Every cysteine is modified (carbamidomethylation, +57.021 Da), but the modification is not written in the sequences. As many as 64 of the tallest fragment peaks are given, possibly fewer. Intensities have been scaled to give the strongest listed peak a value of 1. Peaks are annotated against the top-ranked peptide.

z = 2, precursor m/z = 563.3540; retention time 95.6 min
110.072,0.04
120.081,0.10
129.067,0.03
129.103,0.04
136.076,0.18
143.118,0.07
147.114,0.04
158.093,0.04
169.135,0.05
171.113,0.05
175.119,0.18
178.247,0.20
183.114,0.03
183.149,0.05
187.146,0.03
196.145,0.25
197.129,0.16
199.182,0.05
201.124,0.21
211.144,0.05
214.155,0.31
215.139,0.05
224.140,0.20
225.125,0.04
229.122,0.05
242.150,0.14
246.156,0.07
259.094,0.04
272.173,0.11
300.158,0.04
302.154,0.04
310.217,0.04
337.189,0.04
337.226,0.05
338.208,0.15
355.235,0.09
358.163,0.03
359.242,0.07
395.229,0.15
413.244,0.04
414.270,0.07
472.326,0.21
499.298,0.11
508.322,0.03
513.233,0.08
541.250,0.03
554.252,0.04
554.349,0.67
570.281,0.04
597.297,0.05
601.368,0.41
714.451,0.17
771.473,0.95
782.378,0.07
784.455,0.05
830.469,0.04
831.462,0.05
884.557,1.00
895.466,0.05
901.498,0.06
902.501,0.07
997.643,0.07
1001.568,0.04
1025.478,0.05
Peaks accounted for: 884.557 y8, 771.473 y7, 554.349 precursor-18(2+), 601.368 y5, 214.155 a2, 472.326 y4, 224.140 b2-18, 175.119 y1, 714.451 y6, 338.208 b3-17, 395.229 b4-17, 242.150 b2, 355.235 b3, 359.242 y3, 997.643 y9, 246.156 y2, 143.118 internal-LG-28, 171.113 internal-LG, 337.226 b3-18, 300.158 internal-GLE, 225.125 b2-17, 158.093 y1-17, 413.244 internal-LGLE
Potential peptides:
#1 QLLGLELLAR (confidence 0.99)
Modifications: none
Molecular formula: C51H92N14O14
Bonds covered: 9 of 9

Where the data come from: The sample was prepared from Moorella thermoacetica ATCC 39073. The digesting enzyme was trypsin. Recorded with HCD fragmentation (instrument: Orbitrap Fusion Lumos).